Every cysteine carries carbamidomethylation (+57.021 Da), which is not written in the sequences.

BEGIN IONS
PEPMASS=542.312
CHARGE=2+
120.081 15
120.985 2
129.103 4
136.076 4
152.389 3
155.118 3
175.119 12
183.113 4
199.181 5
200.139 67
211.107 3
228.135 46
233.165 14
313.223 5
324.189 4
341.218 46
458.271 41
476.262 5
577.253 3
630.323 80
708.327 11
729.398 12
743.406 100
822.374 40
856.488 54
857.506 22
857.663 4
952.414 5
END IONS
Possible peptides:
1. NLLIGDSPVR | very strong, 99%
Modifications: none
Theoretical neutral mass: 1082.6084 Da
Share of listed intensity explained: 75%
Backbone bonds with an ion: 5 of 9
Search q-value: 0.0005
Species: Trichoplusia ni
Measured neutral mass: 1082.609 Da
Annotated peaks: y1 at 175.12; a2 at 200.14; b2-NH3 at 211.11; b2 at 228.14; a3 at 313.22; b3-NH3 at 324.19; b3 at 341.22; y4 at 458.27; y6 at 630.32; y7 at 743.41; y8 at 856.49

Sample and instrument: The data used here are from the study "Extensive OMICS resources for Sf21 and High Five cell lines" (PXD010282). Species in the dataset: Spodoptera frugiperda and Trichoplusia ni. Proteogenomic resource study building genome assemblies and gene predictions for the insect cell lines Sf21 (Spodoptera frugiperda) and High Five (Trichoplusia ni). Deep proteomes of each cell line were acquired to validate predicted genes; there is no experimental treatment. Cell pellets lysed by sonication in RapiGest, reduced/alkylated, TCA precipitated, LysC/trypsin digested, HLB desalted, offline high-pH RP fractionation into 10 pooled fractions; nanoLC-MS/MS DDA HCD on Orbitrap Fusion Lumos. Sample conditions: strain: High Five; material: cells; extract: tryptic peptides, high pH reversed-phase prefractionated; method: MaxQuant Andromeda peak list, HCD FTMS. The protease used was trypsin. Multiply charged fragments may be listed at their singly charged m/z, since the data were charge-deconvoluted.